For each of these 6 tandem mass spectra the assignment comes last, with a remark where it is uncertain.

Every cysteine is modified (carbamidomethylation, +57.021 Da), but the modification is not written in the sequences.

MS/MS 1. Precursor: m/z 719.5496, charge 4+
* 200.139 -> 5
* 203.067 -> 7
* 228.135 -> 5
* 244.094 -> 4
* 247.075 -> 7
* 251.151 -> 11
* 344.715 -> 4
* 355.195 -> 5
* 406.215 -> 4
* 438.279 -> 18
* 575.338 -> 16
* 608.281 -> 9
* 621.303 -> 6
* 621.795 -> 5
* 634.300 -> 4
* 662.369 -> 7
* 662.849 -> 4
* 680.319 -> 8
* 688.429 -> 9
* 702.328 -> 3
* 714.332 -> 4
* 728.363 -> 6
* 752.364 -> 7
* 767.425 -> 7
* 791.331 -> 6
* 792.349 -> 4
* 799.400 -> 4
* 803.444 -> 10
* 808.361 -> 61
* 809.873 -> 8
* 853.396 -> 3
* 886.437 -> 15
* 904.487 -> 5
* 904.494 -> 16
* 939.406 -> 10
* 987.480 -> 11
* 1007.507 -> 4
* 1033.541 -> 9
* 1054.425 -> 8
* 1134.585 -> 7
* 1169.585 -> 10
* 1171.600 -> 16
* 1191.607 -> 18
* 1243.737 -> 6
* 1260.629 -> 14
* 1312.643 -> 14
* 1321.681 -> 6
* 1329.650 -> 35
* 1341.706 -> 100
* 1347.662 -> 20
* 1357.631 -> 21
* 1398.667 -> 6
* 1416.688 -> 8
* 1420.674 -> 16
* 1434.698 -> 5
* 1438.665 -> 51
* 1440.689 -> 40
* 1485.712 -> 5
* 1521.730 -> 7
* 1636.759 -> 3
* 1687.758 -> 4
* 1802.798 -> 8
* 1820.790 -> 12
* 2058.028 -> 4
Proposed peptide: LHNENAEMDSDSSSS[+79.9663]GTETDLHGSLR[+6.0201] [tentative, 60%]; else LHNENAEMDSDSSS[+79.9663]SGTETDLHGSLR[+6.0201] [doubtful, 15%]; else LHNENAEMDSDSS[+79.9663]SSGTETDLHGSLR[+6.0201] [doubtful, 15%]; else LHNENAEMDSDS[+79.9663]SSSGTETDLHGSLR[+6.0201] [doubtful, 5%]
Observed mass: 2874.169 Da
Peak identities under the best match: 251.151 (b2) | 344.715 (y6^2+) | 438.279 (y4) | 575.338 (y5) | 608.281 (b5) | 688.429 (y6) | 791.331 (b7-NH3) | 803.444 (y7) | 808.361 (b7) | 904.494 (y8) | 939.406 (b8) | 1033.541 (y9) | 1054.425 (b9) | 1134.585 (y10) | 1191.607 (y11) | 1260.629 (y12-H3PO4) | 1347.662 (y13-H3PO4) | 1434.698 (y14-H3PO4) | 1521.730 (y15-H3PO4) | 1636.759 (y16-H3PO4)

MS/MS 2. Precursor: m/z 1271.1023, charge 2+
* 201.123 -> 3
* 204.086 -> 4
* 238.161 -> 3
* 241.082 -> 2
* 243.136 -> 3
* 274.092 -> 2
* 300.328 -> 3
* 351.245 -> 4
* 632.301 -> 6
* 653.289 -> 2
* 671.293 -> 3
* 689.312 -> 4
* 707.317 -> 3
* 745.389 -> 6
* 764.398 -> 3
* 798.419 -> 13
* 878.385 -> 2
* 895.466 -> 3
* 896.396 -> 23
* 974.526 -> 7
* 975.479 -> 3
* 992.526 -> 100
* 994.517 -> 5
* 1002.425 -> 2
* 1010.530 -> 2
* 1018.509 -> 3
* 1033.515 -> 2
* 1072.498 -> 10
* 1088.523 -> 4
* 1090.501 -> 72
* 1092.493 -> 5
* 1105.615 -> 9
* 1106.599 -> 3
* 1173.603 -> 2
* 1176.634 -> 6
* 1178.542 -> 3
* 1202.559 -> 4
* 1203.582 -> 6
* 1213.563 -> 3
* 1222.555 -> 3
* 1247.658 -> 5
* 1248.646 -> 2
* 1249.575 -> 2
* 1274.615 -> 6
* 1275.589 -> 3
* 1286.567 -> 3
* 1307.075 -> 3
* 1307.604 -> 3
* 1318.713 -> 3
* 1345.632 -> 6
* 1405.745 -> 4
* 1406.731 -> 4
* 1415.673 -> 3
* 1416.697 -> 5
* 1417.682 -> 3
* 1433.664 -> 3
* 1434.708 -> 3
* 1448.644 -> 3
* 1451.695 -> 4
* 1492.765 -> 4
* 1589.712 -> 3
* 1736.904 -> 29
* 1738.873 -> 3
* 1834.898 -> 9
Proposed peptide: VSSSSGTTPFSSAAALPPGSYAS[+79.9663]LGR[+6.0201] [leaning, 65%]; else VSSSSGTTPFSSAAALPPGS[+79.9663]YASLGR[+6.0201] [doubtful, 25%]
Observed mass: 2540.190 Da
Peak identities under the best match: 238.161 (y2) | 351.245 (y3) | 689.312 (b8-H2O) | 707.317 (b8) | 798.419 (y8-H3PO4) | 878.385 (y8-H2O) | 895.466 (y9-H3PO4) | 896.396 (y8) | 992.526 (y10-H3PO4) | 1072.498 (y10-H2O) | 1090.501 (y10) | 1105.615 (y11-H3PO4) | 1176.634 (y12-H3PO4) | 1178.542 (b13-H2O) | 1203.582 (y11) | 1249.575 (b14-H2O) | 1274.615 (y12) | 1318.713 (y14-H3PO4) | 1405.745 (y15-H3PO4) | 1416.697 (y14) | 1433.664 (b16-H2O) | 1451.695 (b16) | 1492.765 (y16-H3PO4) | 1736.904 (y18-H3PO4) | 1834.898 (y18)

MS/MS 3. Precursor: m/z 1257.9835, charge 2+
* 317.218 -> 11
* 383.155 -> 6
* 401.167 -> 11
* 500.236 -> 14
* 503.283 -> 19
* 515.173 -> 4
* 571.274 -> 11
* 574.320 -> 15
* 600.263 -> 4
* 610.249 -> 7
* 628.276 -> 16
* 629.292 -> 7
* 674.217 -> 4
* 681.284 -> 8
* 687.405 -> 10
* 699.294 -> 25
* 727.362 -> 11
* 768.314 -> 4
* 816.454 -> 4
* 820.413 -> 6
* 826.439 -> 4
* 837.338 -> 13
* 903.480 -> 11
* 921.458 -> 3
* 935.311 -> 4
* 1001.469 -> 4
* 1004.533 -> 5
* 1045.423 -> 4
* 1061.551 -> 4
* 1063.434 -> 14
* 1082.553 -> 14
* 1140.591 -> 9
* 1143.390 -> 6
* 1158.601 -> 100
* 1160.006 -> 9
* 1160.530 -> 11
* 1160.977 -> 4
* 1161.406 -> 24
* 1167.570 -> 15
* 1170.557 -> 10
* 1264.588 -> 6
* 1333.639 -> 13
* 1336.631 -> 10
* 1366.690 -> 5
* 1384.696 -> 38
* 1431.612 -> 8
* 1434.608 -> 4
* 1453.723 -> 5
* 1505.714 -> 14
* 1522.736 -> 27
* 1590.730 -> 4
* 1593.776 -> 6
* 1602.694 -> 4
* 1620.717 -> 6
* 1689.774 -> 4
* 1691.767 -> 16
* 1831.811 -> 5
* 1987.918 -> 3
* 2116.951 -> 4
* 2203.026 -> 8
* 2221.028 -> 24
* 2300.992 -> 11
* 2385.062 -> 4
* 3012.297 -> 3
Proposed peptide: S[+79.9663]DDGLSAAS[+79.9663]S[+79.9663]PEPGTSELAGEGLK [tentative, 55%]; else SDDGLS[+79.9663]AAS[+79.9663]S[+79.9663]PEPGTSELAGEGLK [doubtful, 35%]
Observed mass: 2513.952 Da
Peak identities under the best match: 317.218 (y3) | 401.167 (internal DDGL) | 503.283 (y5) | 574.320 (y6) | 687.405 (y7) | 699.294 (b8-H3PO4) | 727.362 (y15-H3PO4^2+) | 816.454 (y8) | 903.480 (y9) | 1004.533 (y10) | 1061.551 (y11) | 1140.591 (y12-H2O) | 1158.601 (y12) | 1366.690 (y14-H2O) | 1384.696 (y14) | 1453.723 (y15-H3PO4) | 1620.717 (y16-H3PO4) | 1691.767 (y17-H3PO4)

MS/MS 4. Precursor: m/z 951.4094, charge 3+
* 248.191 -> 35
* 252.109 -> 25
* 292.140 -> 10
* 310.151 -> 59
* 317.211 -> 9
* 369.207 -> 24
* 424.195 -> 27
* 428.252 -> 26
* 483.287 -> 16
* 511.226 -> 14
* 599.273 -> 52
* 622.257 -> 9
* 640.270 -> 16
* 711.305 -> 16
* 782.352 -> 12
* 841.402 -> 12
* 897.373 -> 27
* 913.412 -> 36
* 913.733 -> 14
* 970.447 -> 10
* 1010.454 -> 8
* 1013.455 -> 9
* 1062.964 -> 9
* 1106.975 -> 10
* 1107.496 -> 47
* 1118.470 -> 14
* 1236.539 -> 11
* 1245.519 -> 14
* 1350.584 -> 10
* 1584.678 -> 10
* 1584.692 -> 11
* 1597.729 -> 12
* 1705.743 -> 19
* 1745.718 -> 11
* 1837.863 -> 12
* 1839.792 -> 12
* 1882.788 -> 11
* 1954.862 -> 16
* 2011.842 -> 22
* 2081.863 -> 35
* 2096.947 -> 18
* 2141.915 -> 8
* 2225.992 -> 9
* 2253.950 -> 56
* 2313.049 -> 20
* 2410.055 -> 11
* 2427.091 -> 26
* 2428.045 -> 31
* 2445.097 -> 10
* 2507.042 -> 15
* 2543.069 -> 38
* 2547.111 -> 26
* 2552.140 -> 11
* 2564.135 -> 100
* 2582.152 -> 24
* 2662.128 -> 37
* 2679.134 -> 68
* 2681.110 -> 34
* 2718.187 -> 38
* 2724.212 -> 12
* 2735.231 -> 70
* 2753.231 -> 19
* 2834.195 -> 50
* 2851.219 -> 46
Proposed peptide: TAHNSEAADLEESFNEHELEPSS[+79.9663]PK[+4.0251] [fairly confident, 95%]
Bonds covered: 17 of 24; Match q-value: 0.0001; Observed mass: 2851.206 Da; Residues whose order the peaks leave open: T1-H3, S13-F14, P21-S23, P24-K25
Peak identities: 248.191 (y2) | 252.109 (internal HN) | 292.140 (b3-H2O) | 310.151 (b3) | 317.211 (y3-H3PO4) | 424.195 (b4) | 511.226 (b5) | 599.273 (y5) | 622.257 (b6-H2O) | 640.270 (b6) | 711.305 (b7) | 782.352 (b8) | 841.402 (y7) | 897.373 (b9) | 970.447 (y8) | 1010.454 (b10) | 1062.964 (b19^2+) | 1106.975 (y19^2+) | 1107.496 (y9) | 1118.470 (b20-H2O^2+) | 1236.539 (y10) | 1350.584 (y11) | 1584.692 (y13) | 1745.718 (b16) | 1882.788 (b17) | 2011.842 (b18) | 2141.915 (y18) | 2253.950 (b20) | 2445.097 (y22-H3PO4) | 2507.042 (b23-H3PO4) | 2543.069 (y22) | 2582.152 (y23-H3PO4) | 2662.128 (y23-H2O)

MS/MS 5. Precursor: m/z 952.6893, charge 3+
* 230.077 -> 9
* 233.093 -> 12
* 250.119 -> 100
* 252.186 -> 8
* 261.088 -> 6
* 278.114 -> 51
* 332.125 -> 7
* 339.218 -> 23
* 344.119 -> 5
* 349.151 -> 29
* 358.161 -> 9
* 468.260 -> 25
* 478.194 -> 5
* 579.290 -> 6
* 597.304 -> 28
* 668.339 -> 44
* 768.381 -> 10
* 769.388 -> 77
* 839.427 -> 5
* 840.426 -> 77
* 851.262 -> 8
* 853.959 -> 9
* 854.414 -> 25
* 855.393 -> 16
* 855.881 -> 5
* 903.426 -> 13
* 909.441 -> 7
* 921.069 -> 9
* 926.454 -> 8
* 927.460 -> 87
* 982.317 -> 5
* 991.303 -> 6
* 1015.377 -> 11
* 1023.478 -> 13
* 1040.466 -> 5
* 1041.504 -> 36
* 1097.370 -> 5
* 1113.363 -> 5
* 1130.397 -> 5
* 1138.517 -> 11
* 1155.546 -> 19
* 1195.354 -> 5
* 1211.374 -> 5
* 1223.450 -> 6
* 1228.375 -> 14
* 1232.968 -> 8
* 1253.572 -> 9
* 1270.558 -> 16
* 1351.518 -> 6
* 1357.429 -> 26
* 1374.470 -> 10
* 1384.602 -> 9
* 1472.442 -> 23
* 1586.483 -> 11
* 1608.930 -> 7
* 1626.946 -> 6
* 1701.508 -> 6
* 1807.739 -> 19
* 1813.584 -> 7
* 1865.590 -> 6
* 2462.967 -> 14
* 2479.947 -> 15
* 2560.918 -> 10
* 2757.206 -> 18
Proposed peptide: NYAES[+79.9663]DHSEDEDNDNNSATAEESTK[+4.0251] [tentative, 60%]; else NYAESDHS[+79.9663]EDEDNDNNSATAEESTK[+4.0251] [tentative, 40%]
Observed mass: 2855.046 Da
Peak identities under the best match: 230.077 (internal DN) | 250.119 (a2) | 252.186 (y2) | 261.088 (b2-NH3) | 278.114 (b2) | 332.125 (b3-NH3) | 339.218 (y3) | 344.119 (internal NDN) | 349.151 (b3) | 468.260 (y4) | 478.194 (b4) | 579.290 (y5-H2O) | 597.304 (y5) | 668.339 (y6) | 769.388 (y7) | 840.426 (y8) | 851.262 (b14^2+) | 909.441 (y9-H2O) | 927.460 (y9) | 1015.377 (b9-H3PO4) | 1023.478 (y10-H2O) | 1041.504 (y10) | 1113.363 (b9) | 1130.397 (b20^2+) | 1138.517 (y11-NH3) | 1155.546 (y11) | 1211.374 (b10-NH3) | 1228.375 (b10) | 1270.558 (y12) | 1357.429 (b11) | 1374.470 (b12-H3PO4) | 1384.602 (y13) | 1472.442 (b12) | 1586.483 (b13) | 1701.508 (b14) | 2560.918 (y23-H2O)

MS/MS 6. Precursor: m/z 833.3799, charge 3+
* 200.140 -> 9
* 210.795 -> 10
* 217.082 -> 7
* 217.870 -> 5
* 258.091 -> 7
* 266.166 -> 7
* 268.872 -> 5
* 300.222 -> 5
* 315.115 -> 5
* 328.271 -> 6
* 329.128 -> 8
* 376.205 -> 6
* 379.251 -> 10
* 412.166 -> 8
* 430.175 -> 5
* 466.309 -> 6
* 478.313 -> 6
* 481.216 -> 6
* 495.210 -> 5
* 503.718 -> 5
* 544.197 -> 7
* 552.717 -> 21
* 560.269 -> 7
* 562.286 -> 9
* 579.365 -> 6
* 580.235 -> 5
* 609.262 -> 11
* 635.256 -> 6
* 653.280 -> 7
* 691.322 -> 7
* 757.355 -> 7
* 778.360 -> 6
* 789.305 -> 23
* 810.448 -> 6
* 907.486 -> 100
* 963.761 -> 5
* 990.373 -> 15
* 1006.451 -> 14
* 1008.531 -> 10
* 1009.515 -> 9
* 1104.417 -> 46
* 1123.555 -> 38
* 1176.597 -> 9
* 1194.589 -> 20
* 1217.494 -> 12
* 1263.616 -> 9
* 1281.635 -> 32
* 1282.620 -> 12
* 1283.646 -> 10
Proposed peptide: R[+6.0201]GSS[+79.9663]WESNNLSADTPCATVLDK[+4.0251] [tentative, 50%]; else R[+6.0201]GS[+79.9663]SWESNNLSADTPCATVLDK[+4.0251] [tentative, 45%]
Observed mass: 2497.118 Da
Peak identities under the best match: 217.082 (internal ES) | 258.091 (internal PC) | 266.166 (y2) | 329.128 (internal PCA) | 376.205 (b4-H3PO4) | 379.251 (y3) | 430.175 (internal TPCA) | 478.313 (y4) | 503.718 (b9-H3PO4^2+) | 544.197 (b9-NH3^2+) | 552.717 (b9^2+) | 560.269 (b10-H3PO4^2+) | 562.286 (y10^2+) | 579.365 (y5) | 609.262 (b10^2+) | 691.322 (b6-H3PO4) | 778.360 (b7-H3PO4) | 789.305 (b6) | 810.448 (y7) | 907.486 (y8) | 990.373 (b8) | 1006.451 (b9-H3PO4) | 1008.531 (y9) | 1104.417 (b9) | 1123.555 (y10) | 1176.597 (y11-H2O) | 1194.589 (y11) | 1217.494 (b10) | 1263.616 (y12-H2O) | 1281.635 (y12)

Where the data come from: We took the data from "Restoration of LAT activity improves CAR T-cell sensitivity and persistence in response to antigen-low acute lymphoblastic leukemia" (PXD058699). This one is from Homo sapiens. The protease here was trypsin. These spectra were measured on Q Exactive HF-X. Peaks come from MaxQuant's processed lists, in which most multiply charged fragments are given as 1+.